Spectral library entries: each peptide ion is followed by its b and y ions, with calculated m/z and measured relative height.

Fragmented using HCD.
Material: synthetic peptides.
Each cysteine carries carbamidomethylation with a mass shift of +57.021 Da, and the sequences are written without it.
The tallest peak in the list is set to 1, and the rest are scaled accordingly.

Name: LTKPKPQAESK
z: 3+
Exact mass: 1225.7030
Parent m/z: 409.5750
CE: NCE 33
147.113,0.07 "y1"
215.139,0.07 "b2"
234.145,0.24 "y2"
330.172,0.08 "y6^2+"
363.187,0.02 "y3"
394.219,0.06 "y7^2+"
434.225,0.12 "y4"
442.745,0.30 "y8^2+"
506.793,0.20 "y9^2+"
557.317,0.07 "y10^2+"
562.283,0.04 "y5"
659.336,1.00 "y6"
787.431,0.09 "y7"
884.484,0.43 "y8"

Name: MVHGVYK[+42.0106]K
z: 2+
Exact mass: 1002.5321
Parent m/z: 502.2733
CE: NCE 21
147.113,0.04 "y1"
231.116,0.06 "b2"
317.218,0.02 "y2"
368.175,0.18 "b3"
387.219,1.00 "y6^2+"
425.197,0.02 "b4"
436.753,0.07 "y7^2+"
480.282,0.05 "y3"
524.265,0.03 "b5"
579.350,0.03 "y4"
636.372,0.26 "y5"
687.328,0.01 "b6"
773.430,0.15 "y6"
857.434,0.05 "b7"
872.499,0.02 "y7"

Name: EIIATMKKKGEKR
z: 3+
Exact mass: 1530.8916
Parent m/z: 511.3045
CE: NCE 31
175.119,0.08 "y1"
243.134,0.15 "b2"
303.214,0.10 "y2"
309.190,0.03 "y5^2+"
356.218,0.03 "b3"
373.238,0.02 "y6^2+"
437.285,0.06 "y7^2+"
489.278,0.12 "y4"
553.329,0.38 "y9^2+"
588.848,0.90 "y10^2+"
617.373,0.07 "y5"
645.390,1.00 "y11^2+"
701.932,0.03 "y12^2+"
745.468,0.06 "y6"
873.563,0.02 "y7"

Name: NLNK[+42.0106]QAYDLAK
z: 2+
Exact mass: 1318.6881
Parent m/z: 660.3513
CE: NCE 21
147.113,0.16 "y1"
218.150,0.18 "y2"
228.134,0.57 "b2"
331.234,0.11 "y3"
342.177,0.11 "b3"
446.261,0.25 "y4"
489.766,0.04 "y8^2+"
512.283,0.32 "b4"
546.788,0.96 "y9^2+"
551.780,0.01 "b9^2+"
603.330,0.34 "y10^2+"
609.324,0.29 "y5"
640.341,0.13 "b5"
680.361,0.46 "y6"
711.378,0.12 "b6"
808.420,0.53 "y7"
874.442,0.06 "b7"
978.525,0.43 "y8"
989.469,0.08 "b8"
1092.568,1.00 "y9"
1102.553,0.07 "b9"
1173.590,0.08 "b10"

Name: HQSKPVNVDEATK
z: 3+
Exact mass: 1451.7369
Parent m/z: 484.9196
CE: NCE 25
147.113,0.33 "y1"
266.125,0.67 "b2"
339.190,0.67 "b6^2+"
486.753,0.67 "y9^2+"
503.259,0.67 "b9^2+"
563.267,0.67 "y5"
567.781,0.33 "b10^2+"
594.317,0.67 "y11^2+"
603.299,0.33 "b11^2+"
653.823,0.33 "b12^2+"
658.346,1.00 "y12^2+"
662.336,0.33 "y6"
776.378,1.00 "y7"

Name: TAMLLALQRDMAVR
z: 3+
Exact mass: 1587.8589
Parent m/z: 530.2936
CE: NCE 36
173.092,0.41 "b2"
175.119,0.45 "y1"
304.133,0.13 "b3"
345.224,0.11 "y3"
476.265,0.29 "y4"
494.771,0.12 "y8^2+"
530.301,0.61 "b5"
586.832,0.81 "y10^2+"
591.292,0.03 "y5"
643.374,0.75 "y11^2+"
708.894,1.00 "y12^2+"
744.413,0.27 "y13^2+"

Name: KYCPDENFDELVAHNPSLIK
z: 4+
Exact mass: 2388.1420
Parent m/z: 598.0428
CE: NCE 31
147.113,0.37 "y1"
260.197,0.29 "y2"
292.166,0.10 "b2"
373.281,0.04 "y3"
404.737,0.30 "y7^2+"
440.256,0.40 "y8^2+"
452.196,1.00 "b3"
489.790,0.45 "y9^2+"
527.719,0.03 "b8^2+"
546.332,0.43 "y10^2+"
557.366,0.52 "y5"
610.854,0.54 "y11^2+"
646.658,0.02 "y17^3+"
664.276,0.57 "b5"
668.367,0.89 "y12^2+"
671.409,0.41 "y6"
741.901,0.31 "y13^2+"
793.319,0.34 "b6"
798.923,0.20 "y14^2+"
808.468,0.40 "y7"
863.444,0.04 "y15^2+"
879.505,0.59 "y8"
907.361,0.45 "b7"
978.573,0.29 "y9"
1091.657,0.03 "y10"

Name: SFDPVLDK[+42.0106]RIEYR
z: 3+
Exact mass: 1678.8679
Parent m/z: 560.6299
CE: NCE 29
175.119,0.01 "y1"
235.108,0.10 "b2"
338.182,0.06 "y2"
350.135,0.06 "b3"
453.761,0.14 "y6^2+"
511.275,0.03 "y7^2+"
567.817,0.10 "y8^2+"
617.351,0.07 "y9^2+"
665.878,1.00 "y10^2+"
723.391,0.53 "y11^2+"
796.925,0.01 "y12^2+"

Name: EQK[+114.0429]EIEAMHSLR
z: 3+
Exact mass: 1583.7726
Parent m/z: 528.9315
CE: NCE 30
175.119,0.14 "y1"
256.651,0.49 "y4^2+"
258.108,0.08 "b2"
288.203,0.06 "y2"
322.171,0.20 "y5^2+"
357.689,0.42 "y6^2+"
375.235,0.57 "y3"
422.211,0.35 "y7^2+"
478.753,0.48 "y8^2+"
500.246,0.09 "b3"
512.294,1.00 "y4"
543.274,0.52 "y9^2+"
643.334,0.42 "y5"
664.343,0.56 "y10^2+"
705.838,0.01 "b11^2+"
714.372,0.48 "y6"
742.373,0.02 "b5"
843.414,0.36 "y7"
942.453,0.03 "b7"
956.498,0.14 "y8"
1085.541,0.06 "y9"

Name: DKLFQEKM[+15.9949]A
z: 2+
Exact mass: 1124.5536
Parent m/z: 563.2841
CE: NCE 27
237.090,0.53 "y2"
244.129,0.79 "b2"
357.213,0.62 "b3"
365.185,0.33 "y3"
494.228,0.30 "y4"
504.282,0.31 "b4"
505.771,0.58 "y8^2+"
518.760,0.33 "b8^2+"
622.286,0.37 "y5"
632.340,0.10 "b5"
761.383,0.18 "b6"
769.355,1.00 "y6"
882.439,0.81 "y7"
889.478,0.63 "b7"

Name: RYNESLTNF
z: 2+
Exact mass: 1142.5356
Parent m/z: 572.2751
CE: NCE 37
166.086,0.49 "y1"
280.129,0.15 "y2"
320.172,0.05 "b2"
325.648,0.03 "b5^2+"
432.714,0.05 "b7^2+"
434.215,0.19 "b3"
563.257,0.65 "b4"
650.289,1.00 "b5"
763.373,0.52 "b6"
864.421,0.26 "b7"
978.464,0.19 "b8"

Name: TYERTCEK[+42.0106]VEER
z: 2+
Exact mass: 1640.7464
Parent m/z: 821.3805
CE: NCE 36
175.119,0.78 "y1"
265.118,0.27 "b2"
304.162,1.00 "y2"
394.161,0.03 "b3"
433.204,0.14 "y3"
532.273,0.14 "y4"
546.753,0.05 "y8^2+"
550.262,0.12 "b4"
555.748,0.08 "b8^2+"
624.804,0.43 "y9^2+"
651.310,0.02 "b5"
689.325,0.07 "y10^2+"
702.378,0.35 "y5"
770.857,0.06 "y11^2+"
811.340,0.06 "b6"
831.421,0.16 "y6"
940.383,0.31 "b7"
991.451,0.31 "y7"
1092.499,0.56 "y8"
1110.488,0.26 "b8"
1209.557,0.13 "b9"
1338.599,0.34 "b10"
1467.642,0.14 "b11"

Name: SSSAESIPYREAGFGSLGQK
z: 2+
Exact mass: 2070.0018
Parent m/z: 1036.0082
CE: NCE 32
147.113,0.15 "y1"
262.103,0.05 "b3"
275.171,0.10 "y2"
332.193,0.45 "y3"
445.277,0.15 "y4"
462.183,0.05 "b5"
532.309,0.10 "y5"
549.215,0.10 "b6"
589.330,0.20 "y6"
705.362,0.35 "y13^2+"
736.399,0.05 "y7"
793.420,0.10 "y8"
805.420,0.15 "y15^2+"
864.457,0.10 "y9"
948.976,0.05 "y18^2+"
1078.516,0.10 "b10"
1207.559,0.05 "b11"
1278.596,0.10 "b12"
1335.618,0.05 "b13"
1409.717,1.00 "y13"
1482.686,0.10 "b14"
1539.707,0.05 "b15"
1626.740,0.05 "b16"
1739.823,0.10 "b17"
1796.845,0.10 "b18"